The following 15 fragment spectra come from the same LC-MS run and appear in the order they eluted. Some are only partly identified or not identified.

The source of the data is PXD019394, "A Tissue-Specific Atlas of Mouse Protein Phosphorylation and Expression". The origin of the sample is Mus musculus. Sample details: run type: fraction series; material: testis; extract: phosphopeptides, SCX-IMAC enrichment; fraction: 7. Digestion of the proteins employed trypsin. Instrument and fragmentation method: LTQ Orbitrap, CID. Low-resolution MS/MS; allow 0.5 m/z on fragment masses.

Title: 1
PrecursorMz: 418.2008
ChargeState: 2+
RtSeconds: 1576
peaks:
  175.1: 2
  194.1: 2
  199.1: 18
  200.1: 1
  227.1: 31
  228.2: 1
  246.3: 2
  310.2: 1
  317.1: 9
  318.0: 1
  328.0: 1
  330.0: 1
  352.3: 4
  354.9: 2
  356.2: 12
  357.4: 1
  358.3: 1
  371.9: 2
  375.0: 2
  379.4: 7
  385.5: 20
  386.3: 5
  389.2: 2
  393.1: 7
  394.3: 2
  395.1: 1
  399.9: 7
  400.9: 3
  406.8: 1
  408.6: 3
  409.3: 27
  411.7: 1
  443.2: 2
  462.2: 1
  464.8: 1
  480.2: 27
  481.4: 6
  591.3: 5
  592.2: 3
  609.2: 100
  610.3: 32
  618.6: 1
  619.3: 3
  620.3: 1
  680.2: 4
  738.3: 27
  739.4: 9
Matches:
  PEESFAR | 99%
Annotated peaks: 175.1 -> y1 | 199.1 -> a2 | 227.1 -> b2 | 356.2 -> b3 | 357.4 -> b3+i | 393.1 -> y3 | 394.3 -> y3+i | 409.3 -> parent-H2O^2 | 480.2 -> y4 | 481.4 -> y4+i | 591.3 -> y5-H2O | 609.2 -> y5 | 610.3 -> y5+i | 738.3 -> y6 | 739.4 -> y6+i

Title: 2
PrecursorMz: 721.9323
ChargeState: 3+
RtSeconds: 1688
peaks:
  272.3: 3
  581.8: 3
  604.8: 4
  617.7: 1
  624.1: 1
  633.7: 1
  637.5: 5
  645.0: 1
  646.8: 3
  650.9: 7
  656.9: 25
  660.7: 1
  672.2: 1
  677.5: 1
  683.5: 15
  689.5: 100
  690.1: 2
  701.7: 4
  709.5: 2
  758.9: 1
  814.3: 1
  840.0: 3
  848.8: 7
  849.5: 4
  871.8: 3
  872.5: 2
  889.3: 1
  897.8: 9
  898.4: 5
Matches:
  S(ph)SS(ph)PEDRYTEQERS(ph)PR | 40%
  SS(ph)S(ph)PEDRYTEQERS(ph)PR | 30%
  S(ph)S(ph)SPEDRYTEQERS(ph)PR | 10%
Too few site-determining ions to place the modification firmly.
Annotated peaks for the first candidate: 272.3 -> y2 | 581.8 -> y13^3 | 604.8 -> y14-H3PO4^3 | 637.5 -> y14^3 | 656.9 -> b10^2 | 689.5 -> parent-H3PO4^3 | 701.7 -> y10^2 | 871.8 -> y13^2 | 897.8 -> b14-H3PO4^2

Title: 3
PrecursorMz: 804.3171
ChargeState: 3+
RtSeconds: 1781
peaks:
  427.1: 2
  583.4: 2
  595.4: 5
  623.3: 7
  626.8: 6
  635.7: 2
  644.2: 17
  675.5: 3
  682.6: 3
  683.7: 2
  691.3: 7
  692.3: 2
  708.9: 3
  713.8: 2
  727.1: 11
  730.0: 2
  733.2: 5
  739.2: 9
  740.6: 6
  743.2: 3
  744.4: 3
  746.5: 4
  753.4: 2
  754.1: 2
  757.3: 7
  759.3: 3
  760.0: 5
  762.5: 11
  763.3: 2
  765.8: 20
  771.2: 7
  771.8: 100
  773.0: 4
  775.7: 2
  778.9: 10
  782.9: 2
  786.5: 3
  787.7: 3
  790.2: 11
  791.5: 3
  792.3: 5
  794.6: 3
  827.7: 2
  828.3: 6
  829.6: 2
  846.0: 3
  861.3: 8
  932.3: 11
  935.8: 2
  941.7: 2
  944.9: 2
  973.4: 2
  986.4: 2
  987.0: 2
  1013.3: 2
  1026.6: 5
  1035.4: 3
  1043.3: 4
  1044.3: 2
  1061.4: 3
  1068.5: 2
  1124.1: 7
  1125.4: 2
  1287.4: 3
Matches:
  SSPKEEVAS(ph)EPEEAAS(ph)PTT(ph)PK | 85%
  SSPKEEVAS(ph)EPEEAAS(ph)PT(ph)TPK | 10%
Too few site-determining ions to place the modification firmly.
Annotated peaks for the first candidate: 595.4 -> y11-H3PO4^2 | 623.3 -> y5 | 626.8 -> b12-H3PO4^2 | 644.2 -> y11^2 | 691.3 -> b13-H3PO4^2 | 727.1 -> b14-H3PO4^2 | 739.2 -> b7-H2O | 743.2 -> y13-H3PO4^2 | 757.3 -> b7 | 762.5 -> b15-H3PO4^2 | 763.3 -> y7-H3PO4 | 771.8 -> parent-H3PO4^3 | 775.7 -> b14^2 | 778.9 -> y14-H3PO4^2 | 790.2 -> y6 | 792.3 -> y13^2 | 827.7 -> y14^2 | 846.0 -> b16-H3PO4^2 | 861.3 -> y7 | 932.3 -> y8 | 944.9 -> b18-H3PO4^2 | 1035.4 -> b19-H3PO4^2 | 1043.3 -> y9-H2O | 1044.3 -> y9-H2O+i | 1287.4 -> y11

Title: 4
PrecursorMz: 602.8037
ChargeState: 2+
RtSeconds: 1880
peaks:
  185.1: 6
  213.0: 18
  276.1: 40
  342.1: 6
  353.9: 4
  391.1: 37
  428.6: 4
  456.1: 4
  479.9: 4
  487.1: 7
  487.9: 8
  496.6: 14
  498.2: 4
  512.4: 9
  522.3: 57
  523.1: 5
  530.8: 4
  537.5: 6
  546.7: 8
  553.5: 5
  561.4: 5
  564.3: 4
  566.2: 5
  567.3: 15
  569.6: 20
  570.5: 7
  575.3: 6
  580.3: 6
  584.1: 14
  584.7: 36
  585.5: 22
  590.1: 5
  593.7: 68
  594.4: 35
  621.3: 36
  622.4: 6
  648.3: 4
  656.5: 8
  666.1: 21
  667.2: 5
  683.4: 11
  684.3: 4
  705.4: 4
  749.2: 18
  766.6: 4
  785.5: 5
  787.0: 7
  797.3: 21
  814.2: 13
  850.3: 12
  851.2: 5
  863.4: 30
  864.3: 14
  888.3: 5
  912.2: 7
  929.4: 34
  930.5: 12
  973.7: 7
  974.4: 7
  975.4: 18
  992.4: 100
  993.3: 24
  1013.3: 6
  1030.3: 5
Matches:
  IVENQVMDTR | 99%
Annotated peaks: 185.1 -> a2 | 213.0 -> b2 | 276.1 -> y2 | 342.1 -> b3 | 391.1 -> y3 | 456.1 -> b4 | 496.6 -> y8^2 | 522.3 -> y4 | 523.1 -> y4+i | 546.7 -> y9^2 | 566.2 -> b5-H2O | 567.3 -> b5-NH3 | 584.1 -> b5 | 593.7 -> parent-H2O^2 | 621.3 -> y5 | 622.4 -> y5+i | 683.4 -> b6 | 684.3 -> b6+i | 749.2 -> y6 | 797.3 -> b7-NH3 | 814.2 -> b7 | 863.4 -> y7 | 864.3 -> y7+i | 929.4 -> b8 | 930.5 -> b8+i | 974.4 -> y8-H2O | 975.4 -> y8-NH3 | 992.4 -> y8 | 993.3 -> y8+i | 1013.3 -> b9-NH3 | 1030.3 -> b9

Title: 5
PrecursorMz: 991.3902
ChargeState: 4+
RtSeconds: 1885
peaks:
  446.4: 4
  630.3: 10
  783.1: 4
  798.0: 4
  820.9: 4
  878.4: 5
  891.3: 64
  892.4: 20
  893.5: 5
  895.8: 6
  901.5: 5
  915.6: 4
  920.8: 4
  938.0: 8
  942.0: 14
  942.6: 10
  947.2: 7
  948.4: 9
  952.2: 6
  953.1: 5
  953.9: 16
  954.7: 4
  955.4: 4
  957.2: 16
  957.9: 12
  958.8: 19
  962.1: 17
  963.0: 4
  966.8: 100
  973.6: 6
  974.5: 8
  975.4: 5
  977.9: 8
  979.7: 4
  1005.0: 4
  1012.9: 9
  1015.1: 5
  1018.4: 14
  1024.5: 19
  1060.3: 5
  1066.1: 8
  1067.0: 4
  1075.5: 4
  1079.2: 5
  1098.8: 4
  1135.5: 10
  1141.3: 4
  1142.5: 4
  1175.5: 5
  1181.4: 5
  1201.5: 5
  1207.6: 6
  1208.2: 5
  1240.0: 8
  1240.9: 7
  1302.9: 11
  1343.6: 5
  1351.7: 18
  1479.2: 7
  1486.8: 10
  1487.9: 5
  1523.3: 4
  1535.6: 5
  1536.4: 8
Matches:
  IET(ph)DEES(ph)C(cam)DNAHGDADQPARDSQPSALPSEQESSK picked at isotope +2 | 65%
  IETDEES(ph)C(cam)DNAHGDADQPARDS(ph)QPSALPSEQESSK picked at isotope +2 | 10%
  IET(ph)DEESC(cam)DNAHGDADQPARDS(ph)QPSALPSEQESSK picked at isotope +2 | 5%
Too few site-determining ions to place the modification firmly.
Annotated peaks for the first candidate: 446.4 -> y8^2 | 630.3 -> y12^2 | 891.3 -> y8 | 892.4 -> y8+i | 948.4 -> y18-H2O^2 | 953.9 -> b26-H3PO4^3 | 957.9 -> y18^2 | 966.8 -> parent-H3PO4^4 | 1012.9 -> y19-NH3^2 or y19-H2O^2 | 1024.5 -> b17^2 | 1066.1 -> y30-H3PO4^3 | 1075.5 -> y10 | 1079.2 -> y20^2 | 1141.3 -> b9-H3PO4 | 1302.9 -> b23-H3PO4^2 | 1351.7 -> b23^2 | 1479.2 -> b26^2 | 1486.8 -> b27-H3PO4^2

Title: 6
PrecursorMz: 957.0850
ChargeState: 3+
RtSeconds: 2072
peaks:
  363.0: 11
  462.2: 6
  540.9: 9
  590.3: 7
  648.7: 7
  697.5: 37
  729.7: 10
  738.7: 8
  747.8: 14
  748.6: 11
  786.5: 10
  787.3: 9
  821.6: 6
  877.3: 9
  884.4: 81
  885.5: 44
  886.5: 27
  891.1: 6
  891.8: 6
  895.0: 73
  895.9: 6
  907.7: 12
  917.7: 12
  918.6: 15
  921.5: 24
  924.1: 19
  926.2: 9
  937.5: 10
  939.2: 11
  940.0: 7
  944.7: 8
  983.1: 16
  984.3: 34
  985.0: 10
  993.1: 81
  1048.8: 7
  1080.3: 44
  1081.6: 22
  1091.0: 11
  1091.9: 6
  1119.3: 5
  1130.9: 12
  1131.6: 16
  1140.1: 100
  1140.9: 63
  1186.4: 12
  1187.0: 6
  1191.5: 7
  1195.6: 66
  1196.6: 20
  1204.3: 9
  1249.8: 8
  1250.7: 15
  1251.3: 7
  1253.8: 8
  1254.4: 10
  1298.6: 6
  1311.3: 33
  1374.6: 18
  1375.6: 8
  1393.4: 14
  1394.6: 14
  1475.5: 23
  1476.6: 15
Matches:
  SC(cam)DVQPSSERLDTPSEPVPSSSSS(ph)PR picked at isotope +1 | 45%
  SC(cam)DVQPSSERLDTPSEPVPSS(ph)SSSPR picked at isotope +1 | 15%
  SC(cam)DVQPSSERLDTPSEPVPSSS(ph)SSPR picked at isotope +1 | 15%
  SC(cam)DVQPSSERLDTPSEPVPSSSS(ph)SPR picked at isotope +1 | 15%
Too few site-determining ions to place the modification firmly.
Annotated peaks for the first candidate: 363.0 -> b3 | 462.2 -> b4 | 540.9 -> y10^2 | 590.3 -> b5 | 697.5 -> y13^2 | 729.7 -> b13-NH3^2 or b13-H2O^2 | 738.7 -> b13^2 or y14-H2O^2 | 747.8 -> y14^2 | 884.4 -> y8 | 885.5 -> y8+i | 891.1 -> y17-H3PO4^2 | 895.0 -> b16^2 | 924.1 -> parent-H3PO4^3 | 983.1 -> y9 | 984.3 -> b18-H2O^2 or b18-NH3^2 | 993.1 -> b18^2 | 1080.3 -> y10 | 1091.0 -> y21-H3PO4^2 | 1119.3 -> b21-H2O^2 | 1130.9 -> y21-H2O^2 | 1140.1 -> y21^2 | 1191.5 -> y11-H2O | 1204.3 -> y22^2 or y23-H3PO4^2 | 1249.8 -> b24-H3PO4^2 | 1253.8 -> y23^2 | 1298.6 -> b25-H3PO4^2 | 1311.3 -> y24^2 | 1374.6 -> b12 | 1375.6 -> b12+i | 1393.4 -> y13 | 1394.6 -> y13+i | 1475.5 -> b13 | 1476.6 -> b13+i

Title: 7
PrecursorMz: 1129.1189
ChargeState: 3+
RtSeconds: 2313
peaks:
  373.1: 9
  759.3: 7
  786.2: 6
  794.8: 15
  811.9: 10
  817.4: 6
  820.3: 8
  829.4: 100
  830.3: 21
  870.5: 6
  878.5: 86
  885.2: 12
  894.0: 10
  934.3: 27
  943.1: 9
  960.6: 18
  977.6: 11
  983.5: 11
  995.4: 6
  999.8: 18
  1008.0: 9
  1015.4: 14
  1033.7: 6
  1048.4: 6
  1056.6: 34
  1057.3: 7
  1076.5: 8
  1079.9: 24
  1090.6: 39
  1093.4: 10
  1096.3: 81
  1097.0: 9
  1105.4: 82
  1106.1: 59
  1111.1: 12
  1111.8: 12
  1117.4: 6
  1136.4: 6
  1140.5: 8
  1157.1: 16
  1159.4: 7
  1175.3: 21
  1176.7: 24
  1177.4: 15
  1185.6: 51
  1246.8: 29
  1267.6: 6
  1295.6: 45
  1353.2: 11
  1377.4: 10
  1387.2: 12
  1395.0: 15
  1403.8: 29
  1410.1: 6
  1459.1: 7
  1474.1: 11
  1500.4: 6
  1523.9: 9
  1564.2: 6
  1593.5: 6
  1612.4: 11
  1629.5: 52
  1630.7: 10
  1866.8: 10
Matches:
  ASYQETDGYC(cam)PDLEPSDS(ph)EAEGEGSKETPR picked at isotope +1 | 50%
  ASYQETDGYC(cam)PDLEPS(ph)DSEAEGEGSKETPR picked at isotope +1 | 25%
  ASYQETDGYC(cam)PDLEPSDSEAEGEGS(ph)KETPR picked at isotope +1 | 5%
  ASYQETDGYC(cam)PDLEPSDSEAEGEGSKET(ph)PR picked at isotope +1 | 5%
Too few site-determining ions to place the modification firmly.
Annotated peaks for the first candidate: 373.1 -> y3 | 786.2 -> y14^2 | 829.4 -> y16-H3PO4^2 or y15^2 | 878.5 -> y16^2 | 885.2 -> y8-H2O | 894.0 -> y17-H3PO4^2 | 934.3 -> y17-NH3^2 or y17-H2O^2 | 943.1 -> y17^2 | 960.6 -> y9 | 999.8 -> y18^2 or b18-H3PO4^2 | 1008.0 -> y19-H3PO4^2 | 1015.4 -> b9 | 1057.3 -> y19^2 | 1096.3 -> parent-H3PO4^3 | 1105.4 -> y20^2 | 1136.4 -> y21-H3PO4^2 | 1175.3 -> b10 | 1176.7 -> y21-H2O^2 | 1185.6 -> y21^2 | 1246.8 -> y23-H3PO4^2 | 1295.6 -> y23^2 | 1353.2 -> y24^2 | 1395.0 -> y25-NH3^2 or y25-H2O^2 | 1403.8 -> y25^2 | 1459.1 -> y26-H2O^2 | 1500.4 -> b13 | 1629.5 -> b14

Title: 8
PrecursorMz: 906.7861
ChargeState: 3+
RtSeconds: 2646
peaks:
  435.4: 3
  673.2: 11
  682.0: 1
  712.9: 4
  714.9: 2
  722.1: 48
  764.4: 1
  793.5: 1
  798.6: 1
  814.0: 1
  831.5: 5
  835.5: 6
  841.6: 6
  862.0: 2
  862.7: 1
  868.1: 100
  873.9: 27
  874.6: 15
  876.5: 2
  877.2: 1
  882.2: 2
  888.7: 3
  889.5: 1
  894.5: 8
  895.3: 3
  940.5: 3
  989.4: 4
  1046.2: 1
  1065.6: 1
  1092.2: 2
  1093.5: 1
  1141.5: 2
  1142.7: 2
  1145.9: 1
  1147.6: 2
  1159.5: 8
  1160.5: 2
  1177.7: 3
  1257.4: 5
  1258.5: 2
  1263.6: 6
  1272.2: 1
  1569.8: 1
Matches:
  EPLSSINPQKT(ph)PPVLS(ph)PVRVQDR picked at isotope +1 | 85%
Annotated peaks: 435.4 -> y7^2 | 712.9 -> y12-H2O^2 | 722.1 -> y12^2 | 841.6 -> b15^2 | 873.9 -> parent-H3PO4^3 | 989.4 -> y16^2 | 1177.7 -> b11-H3PO4

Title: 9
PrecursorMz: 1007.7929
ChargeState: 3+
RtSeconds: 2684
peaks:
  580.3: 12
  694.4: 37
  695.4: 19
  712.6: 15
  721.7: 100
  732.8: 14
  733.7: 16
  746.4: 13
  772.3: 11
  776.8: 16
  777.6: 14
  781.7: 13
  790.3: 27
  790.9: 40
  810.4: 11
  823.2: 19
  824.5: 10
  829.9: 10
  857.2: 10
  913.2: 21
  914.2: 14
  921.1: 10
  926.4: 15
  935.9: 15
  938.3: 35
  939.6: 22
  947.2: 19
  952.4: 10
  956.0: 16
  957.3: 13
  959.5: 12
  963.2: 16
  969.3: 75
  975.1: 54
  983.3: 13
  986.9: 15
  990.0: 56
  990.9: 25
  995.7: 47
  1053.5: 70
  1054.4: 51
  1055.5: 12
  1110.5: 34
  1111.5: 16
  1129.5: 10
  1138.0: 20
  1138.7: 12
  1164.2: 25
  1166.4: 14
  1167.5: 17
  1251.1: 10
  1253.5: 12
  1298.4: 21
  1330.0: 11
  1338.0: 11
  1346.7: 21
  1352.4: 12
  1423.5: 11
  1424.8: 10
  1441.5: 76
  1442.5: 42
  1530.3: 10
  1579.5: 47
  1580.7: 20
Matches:
  LSQSSQDS(ph)SPVRNLPSFGTEEPAYSTR picked at isotope +1 | 45%
  LSQSSQDSS(ph)PVRNLPSFGTEEPAYSTR picked at isotope +1 | 30%
  LSQSS(ph)QDSSPVRNLPSFGTEEPAYSTR picked at isotope +1 | 10%
  LSQS(ph)SQDSSPVRNLPSFGTEEPAYSTR picked at isotope +1 | 10%
Too few site-determining ions to place the modification firmly.
Annotated peaks for the first candidate: 694.4 -> y6 | 695.4 -> y6+i | 721.7 -> y13^2 | 733.7 -> b13^2 | 746.4 -> b7 | 790.3 -> b14^2 or b15-H3PO4^2 | 823.2 -> y7 | 829.9 -> b15-H2O^2 | 913.2 -> b8 | 914.2 -> b8+i | 952.4 -> y8 | 956.0 -> b17^2 | 975.1 -> parent-H3PO4^3 | 983.3 -> b9-NH3 | 1053.5 -> y9 | 1110.5 -> y10 | 1111.5 -> y10+i | 1138.0 -> y20^2 | 1164.2 -> b21^2 | 1330.0 -> b24^2 | 1346.7 -> y24^2 | 1352.4 -> b12 | 1423.5 -> b26^2 | 1441.5 -> y13 | 1442.5 -> y13+i | 1579.5 -> b14 | 1580.7 -> b14+i

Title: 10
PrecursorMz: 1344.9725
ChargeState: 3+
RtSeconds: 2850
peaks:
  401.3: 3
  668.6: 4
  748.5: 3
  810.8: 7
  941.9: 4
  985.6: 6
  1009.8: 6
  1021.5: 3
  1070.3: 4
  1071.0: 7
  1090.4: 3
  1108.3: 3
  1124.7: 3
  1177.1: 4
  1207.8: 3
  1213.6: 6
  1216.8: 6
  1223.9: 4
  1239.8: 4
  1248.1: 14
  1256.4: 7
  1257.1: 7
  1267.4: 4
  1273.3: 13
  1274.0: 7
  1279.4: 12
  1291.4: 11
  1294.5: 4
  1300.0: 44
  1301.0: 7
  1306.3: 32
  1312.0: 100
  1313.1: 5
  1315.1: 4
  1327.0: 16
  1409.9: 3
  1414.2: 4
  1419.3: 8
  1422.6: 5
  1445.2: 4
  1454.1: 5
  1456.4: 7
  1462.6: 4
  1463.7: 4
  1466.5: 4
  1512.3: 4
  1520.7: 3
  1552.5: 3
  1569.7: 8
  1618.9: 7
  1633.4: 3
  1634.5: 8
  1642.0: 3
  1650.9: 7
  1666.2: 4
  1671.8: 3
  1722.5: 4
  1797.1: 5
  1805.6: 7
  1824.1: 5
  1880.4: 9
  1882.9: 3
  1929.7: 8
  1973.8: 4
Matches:
  NQENVSHLSVSSAS(ph)PTSSVASAAGSVTSSSLQKS(ph)PTLLR picked at isotope +1 | 40%
  NQENVSHLSVSS(ph)ASPTSSVASAAGSVTSSSLQKS(ph)PTLLR picked at isotope +1 | 10%
  NQENVSHLSVS(ph)SASPTSSVASAAGSVTSSSLQKS(ph)PTLLR picked at isotope +1 | 10%
  NQENVSHLSVSSASPTS(ph)SVASAAGSVTSSSLQKS(ph)PTLLR picked at isotope +1 | 5%
Too few site-determining ions to place the modification firmly.
Annotated peaks for the first candidate: 401.3 -> y3 | 810.8 -> b16-H3PO4^2 | 985.6 -> y19^2 | 1090.4 -> b10-H2O | 1124.7 -> y10-H3PO4 | 1207.8 -> y25-H3PO4^2 | 1248.1 -> y25-NH3^2 or y25-H2O^2 | 1291.4 -> y26-H3PO4^2 | 1312.0 -> parent-H3PO4^3 | 1327.0 -> y27-H3PO4^2 | 1419.3 -> y28^2 | 1422.6 -> b14-H3PO4 | 1512.3 -> y30^2 | 1569.7 -> b32^2 | 1805.6 -> b17 | 1824.1 -> b37-H3PO4^2 | 1880.4 -> b38-H3PO4^2 | 1882.9 -> y18 | 1929.7 -> b38^2 | 1973.8 -> b19-H2O

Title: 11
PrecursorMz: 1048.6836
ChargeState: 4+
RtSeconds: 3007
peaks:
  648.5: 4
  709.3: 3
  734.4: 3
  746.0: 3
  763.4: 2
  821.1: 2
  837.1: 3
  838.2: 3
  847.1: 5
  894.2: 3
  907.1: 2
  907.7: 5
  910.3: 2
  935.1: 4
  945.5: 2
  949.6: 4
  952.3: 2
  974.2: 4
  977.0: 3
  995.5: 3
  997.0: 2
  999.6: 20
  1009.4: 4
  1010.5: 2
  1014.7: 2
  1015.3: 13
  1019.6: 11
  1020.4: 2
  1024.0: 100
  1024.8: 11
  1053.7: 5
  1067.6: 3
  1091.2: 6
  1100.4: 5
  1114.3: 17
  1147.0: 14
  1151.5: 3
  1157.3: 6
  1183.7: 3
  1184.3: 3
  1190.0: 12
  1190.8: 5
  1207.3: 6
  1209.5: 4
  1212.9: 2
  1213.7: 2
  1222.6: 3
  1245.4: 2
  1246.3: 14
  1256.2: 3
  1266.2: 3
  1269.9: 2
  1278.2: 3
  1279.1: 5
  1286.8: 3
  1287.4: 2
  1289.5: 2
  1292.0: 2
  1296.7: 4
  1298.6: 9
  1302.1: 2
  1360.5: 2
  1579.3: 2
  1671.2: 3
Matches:
  AQS(ph)AS(ph)VESIPEVLEEC(cam)TSPADHSDSASVHDMDYVNPR picked at isotope +2 | 25%
  AQSAS(ph)VES(ph)IPEVLEEC(cam)TSPADHSDSASVHDMDYVNPR picked at isotope +2 | 10%
  AQS(ph)ASVES(ph)IPEVLEEC(cam)TSPADHSDSASVHDMDYVNPR picked at isotope +2 | 10%
  AQSAS(ph)VESIPEVLEEC(cam)TS(ph)PADHSDSASVHDMDYVNPR picked at isotope +2 | 5%
Too few site-determining ions to place the modification firmly.
Annotated peaks for the first candidate: 648.5 -> y5 | 763.4 -> y6 | 999.6 -> y18-H2O^2 | 1009.4 -> y8 | 1010.5 -> y8+i | 1015.3 -> b9-H2O | 1024.0 -> parent-H3PO4^4 | 1190.0 -> y32-H2O^3 | 1298.6 -> y35-H3PO4^3

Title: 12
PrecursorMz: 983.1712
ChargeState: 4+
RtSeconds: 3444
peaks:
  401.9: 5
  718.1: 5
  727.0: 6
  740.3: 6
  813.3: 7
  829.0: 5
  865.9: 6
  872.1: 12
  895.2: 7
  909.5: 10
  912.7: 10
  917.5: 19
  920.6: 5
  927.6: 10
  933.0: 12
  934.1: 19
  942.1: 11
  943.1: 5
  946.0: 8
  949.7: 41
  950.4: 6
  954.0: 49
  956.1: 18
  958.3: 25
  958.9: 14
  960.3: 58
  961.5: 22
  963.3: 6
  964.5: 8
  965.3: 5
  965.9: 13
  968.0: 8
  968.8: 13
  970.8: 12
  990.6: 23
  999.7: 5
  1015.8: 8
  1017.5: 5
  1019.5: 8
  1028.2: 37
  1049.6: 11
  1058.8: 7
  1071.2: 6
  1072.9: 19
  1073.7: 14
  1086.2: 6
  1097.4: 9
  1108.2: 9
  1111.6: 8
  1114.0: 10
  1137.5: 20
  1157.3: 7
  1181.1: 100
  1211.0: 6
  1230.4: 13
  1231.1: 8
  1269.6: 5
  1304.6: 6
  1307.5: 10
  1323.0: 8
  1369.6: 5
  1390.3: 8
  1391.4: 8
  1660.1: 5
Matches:
  SQEDEEEISTS(ph)PGVSEFVSDAFDTC(cam)SLNQEDLRK picked at isotope +1 | 70%
  SQEDEEEIS(ph)TSPGVSEFVSDAFDTC(cam)SLNQEDLRK picked at isotope +1 | 15%
  SQEDEEEIST(ph)SPGVSEFVSDAFDTC(cam)SLNQEDLRK picked at isotope +1 | 10%
Too few site-determining ions to place the modification firmly.
Annotated peaks for the first candidate: 718.1 -> b6 | 813.3 -> y13^2 | 917.5 -> b17-H3PO4^2 | 958.9 -> parent-H3PO4^4 | 960.3 -> b8 | 961.5 -> b8+i | 990.6 -> y26^3 or y17-H2O^2 | 999.7 -> y17^2 | 1019.5 -> a9 | 1028.2 -> y27^3 | 1071.2 -> y28^3 | 1072.9 -> y18^2 | 1108.2 -> b20-H2O^2 or y29-H2O^3 | 1137.5 -> y19^2 | 1157.3 -> y30^3 | 1181.1 -> y20^2 | 1230.4 -> y21^2 | 1307.5 -> y23^2 | 1391.4 -> y24^2

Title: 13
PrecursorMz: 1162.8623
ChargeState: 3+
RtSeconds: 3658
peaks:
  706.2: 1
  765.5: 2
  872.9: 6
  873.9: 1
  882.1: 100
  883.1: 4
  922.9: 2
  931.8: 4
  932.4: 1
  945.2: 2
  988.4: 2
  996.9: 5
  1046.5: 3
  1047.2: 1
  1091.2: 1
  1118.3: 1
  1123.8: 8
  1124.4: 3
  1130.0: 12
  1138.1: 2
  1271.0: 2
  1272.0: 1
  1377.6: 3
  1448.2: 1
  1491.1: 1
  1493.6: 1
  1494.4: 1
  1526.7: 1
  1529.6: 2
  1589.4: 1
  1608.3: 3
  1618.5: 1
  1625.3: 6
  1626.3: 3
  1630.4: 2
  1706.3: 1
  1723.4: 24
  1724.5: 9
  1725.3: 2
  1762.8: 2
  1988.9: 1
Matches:
  AHS(ph)SSS(ph)LDSQSFVMVPPTDEVAQNLHTLISK picked at isotope +1 | 10%
  AHSS(ph)SS(ph)LDSQSFVMVPPTDEVAQNLHTLISK picked at isotope +1 | 10%
  AHS(ph)SS(ph)SLDSQSFVMVPPTDEVAQNLHTLISK picked at isotope +1 | 10%
  AHS(ph)S(ph)SSLDSQSFVMVPPTDEVAQNLHTLISK picked at isotope +1 | 10%
Too few site-determining ions to place the modification firmly.
Annotated peaks for the first candidate: 872.9 -> y16-H2O^2 | 882.1 -> y16^2 | 931.8 -> y17^2 | 945.2 -> b8 | 996.9 -> y18^2 | 1046.5 -> y19^2 | 1124.4 -> y10 | 1130.0 -> parent-H3PO4^3 | 1723.4 -> b15 | 1724.5 -> b15+i | 1762.8 -> y16

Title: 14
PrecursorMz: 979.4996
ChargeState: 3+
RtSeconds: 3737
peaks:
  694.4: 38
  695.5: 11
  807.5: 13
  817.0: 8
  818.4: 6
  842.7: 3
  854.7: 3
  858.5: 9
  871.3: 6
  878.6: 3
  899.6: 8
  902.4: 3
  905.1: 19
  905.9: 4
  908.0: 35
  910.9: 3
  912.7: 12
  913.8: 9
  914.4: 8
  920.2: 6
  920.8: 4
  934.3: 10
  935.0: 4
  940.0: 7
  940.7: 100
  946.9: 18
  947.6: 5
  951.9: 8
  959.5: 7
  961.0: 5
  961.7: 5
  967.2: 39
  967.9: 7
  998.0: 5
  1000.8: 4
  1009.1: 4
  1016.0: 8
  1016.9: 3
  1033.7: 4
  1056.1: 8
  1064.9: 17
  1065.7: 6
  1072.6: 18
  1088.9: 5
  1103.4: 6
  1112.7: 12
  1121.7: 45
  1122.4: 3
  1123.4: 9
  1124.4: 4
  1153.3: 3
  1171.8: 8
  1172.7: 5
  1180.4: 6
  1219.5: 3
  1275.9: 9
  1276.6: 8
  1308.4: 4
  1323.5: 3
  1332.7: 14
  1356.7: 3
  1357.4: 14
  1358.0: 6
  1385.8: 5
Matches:
  SDSRSES(ph)PEPGYVVTSSGLLLPVLLPR picked at isotope +1 | 60%
  SDSRS(ph)ESPEPGYVVTSSGLLLPVLLPR picked at isotope +1 | 10%
  SDS(ph)RSESPEPGYVVTSSGLLLPVLLPR picked at isotope +1 | 10%
  S(ph)DSRSESPEPGYVVTSSGLLLPVLLPR picked at isotope +1 | 5%
Too few site-determining ions to place the modification firmly.
Annotated peaks for the first candidate: 694.4 -> y6 | 695.5 -> y6+i | 807.5 -> y7 | 940.7 -> y18^2 | 946.9 -> parent-H3PO4^3 | 951.9 -> b18^2 | 959.5 -> b19-H3PO4^2 | 1016.0 -> b20-H3PO4^2 | 1033.7 -> y9 | 1056.1 -> b20-H2O^2 | 1064.9 -> b20^2 | 1072.6 -> b21-H3PO4^2 | 1112.7 -> b21-H2O^2 | 1121.7 -> b21^2 | 1153.3 -> y22-H3PO4^2 | 1332.7 -> b25^2 or b26-H3PO4^2

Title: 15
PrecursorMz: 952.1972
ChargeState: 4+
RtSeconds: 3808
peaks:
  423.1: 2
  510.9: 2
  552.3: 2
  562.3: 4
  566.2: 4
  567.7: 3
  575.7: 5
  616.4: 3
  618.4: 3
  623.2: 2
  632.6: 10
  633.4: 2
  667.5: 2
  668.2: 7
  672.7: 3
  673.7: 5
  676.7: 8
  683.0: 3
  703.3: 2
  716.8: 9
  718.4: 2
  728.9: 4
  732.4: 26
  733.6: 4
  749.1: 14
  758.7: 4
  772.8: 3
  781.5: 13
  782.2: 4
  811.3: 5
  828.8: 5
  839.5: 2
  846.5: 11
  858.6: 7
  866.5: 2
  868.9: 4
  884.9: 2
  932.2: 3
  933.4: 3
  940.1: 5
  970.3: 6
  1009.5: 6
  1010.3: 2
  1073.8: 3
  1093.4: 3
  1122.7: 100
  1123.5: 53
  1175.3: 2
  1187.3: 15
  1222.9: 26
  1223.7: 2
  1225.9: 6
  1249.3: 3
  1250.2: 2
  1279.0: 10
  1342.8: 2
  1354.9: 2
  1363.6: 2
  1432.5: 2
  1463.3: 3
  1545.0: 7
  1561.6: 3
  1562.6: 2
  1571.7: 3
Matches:
  LRS(ph)QS(ph)EC(cam)QVLAEPEGVVAADWDILMQPPPRPR picked at isotope +1 | 90%
Annotated peaks: 632.6 -> b10-H3PO4^2 | 716.8 -> b11^2 | 732.4 -> b12-H3PO4^2 or b5 | 749.1 -> y20^3 | 781.5 -> b12^2 | 846.5 -> y14^2 | 1009.5 -> y18^2 | 1122.7 -> y20^2 | 1187.3 -> y21^2 | 1222.9 -> y22^2 | 1279.0 -> y23^2 | 1561.6 -> b12 | 1562.6 -> b12+i